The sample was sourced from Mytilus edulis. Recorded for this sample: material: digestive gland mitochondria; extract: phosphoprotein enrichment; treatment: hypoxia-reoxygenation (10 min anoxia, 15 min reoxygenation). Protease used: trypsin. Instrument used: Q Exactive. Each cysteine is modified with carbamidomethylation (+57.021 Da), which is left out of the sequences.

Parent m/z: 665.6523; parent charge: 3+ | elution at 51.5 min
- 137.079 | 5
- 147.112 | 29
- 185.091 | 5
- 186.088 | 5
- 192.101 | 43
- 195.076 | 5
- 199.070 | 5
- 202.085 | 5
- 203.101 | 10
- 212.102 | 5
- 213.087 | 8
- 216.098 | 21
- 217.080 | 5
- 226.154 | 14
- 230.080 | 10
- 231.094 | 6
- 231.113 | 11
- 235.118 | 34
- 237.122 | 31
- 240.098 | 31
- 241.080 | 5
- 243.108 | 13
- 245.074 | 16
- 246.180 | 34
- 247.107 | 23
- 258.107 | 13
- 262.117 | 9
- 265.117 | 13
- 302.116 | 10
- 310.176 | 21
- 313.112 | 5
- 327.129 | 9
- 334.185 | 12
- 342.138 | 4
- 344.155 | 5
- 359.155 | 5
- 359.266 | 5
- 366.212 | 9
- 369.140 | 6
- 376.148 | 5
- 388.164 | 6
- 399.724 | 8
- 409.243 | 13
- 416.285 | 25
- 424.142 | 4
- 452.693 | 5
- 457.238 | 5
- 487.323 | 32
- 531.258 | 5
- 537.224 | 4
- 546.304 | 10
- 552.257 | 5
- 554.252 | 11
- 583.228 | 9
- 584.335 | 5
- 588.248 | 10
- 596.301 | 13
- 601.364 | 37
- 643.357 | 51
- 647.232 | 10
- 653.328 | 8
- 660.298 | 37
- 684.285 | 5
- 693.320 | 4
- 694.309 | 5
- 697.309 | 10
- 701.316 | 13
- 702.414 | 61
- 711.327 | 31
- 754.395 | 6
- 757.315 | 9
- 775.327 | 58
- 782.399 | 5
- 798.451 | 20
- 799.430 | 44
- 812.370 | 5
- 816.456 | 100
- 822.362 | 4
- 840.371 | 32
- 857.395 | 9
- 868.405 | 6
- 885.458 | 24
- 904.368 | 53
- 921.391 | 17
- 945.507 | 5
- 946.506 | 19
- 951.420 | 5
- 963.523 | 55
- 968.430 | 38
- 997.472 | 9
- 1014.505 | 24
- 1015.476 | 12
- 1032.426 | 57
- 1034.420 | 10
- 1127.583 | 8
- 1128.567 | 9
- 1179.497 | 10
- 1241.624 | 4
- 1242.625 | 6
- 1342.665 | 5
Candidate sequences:
1. KPGM[Oxidation]TEDEQFNTNAGIVK (almost certain)
Modifications: oxidation on M4 | Calculated mass: 1993.9415 Da | Precursor error: -3.2 ppm | Intensity explained: 61% | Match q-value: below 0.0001 | Protein match: Malate dehydrogenase, mitochondrial (MEDL_62807, A0A8S3V8Q7) | Location: 110-127 | Organism: Mytilus edulis | Neutral mass: 1993.935 Da
Peak identities: 816.456 -> y8, 702.414 -> y7, 775.327 -> b7, 1032.426 -> b9, 963.523 -> y9, 904.368 -> b8, 799.430 -> y8-NH3, 968.430 -> b9-CH4SO, 660.298 -> b6, 601.364 -> y6, 246.180 -> y2, 487.323 -> y5, 840.371 -> b8-CH4SO, 240.098 -> internal EQ-H2O, 711.327 -> b7-CH4SO, 147.112 -> y1, 416.285 -> y4, 216.098 -> internal NT, 798.451 -> y8-H2O, 946.506 -> y9-NH3, 245.074 -> internal ED, 226.154 -> b2, 258.107 -> internal EQ, 243.108 -> internal NAG, 596.301 -> b6-CH4SO, 1179.497 -> b10, 647.232 -> internal PGM[Oxidation]TED, 302.116 -> internal PGM[Oxidation], 757.315 -> b7-H2O, 262.117 -> internal FN, 366.212 -> b4-CH4SO, 399.724 -> y8-H2O²⁺, 388.164 -> b7²⁺, 217.080 -> internal ED-CO, 584.335 -> y6-NH3, 452.693 -> b8²⁺, 531.258 -> b5, 945.507 -> y9-H2O, 344.155 -> internal TNAG, 186.088 -> internal NA, 359.266 -> y3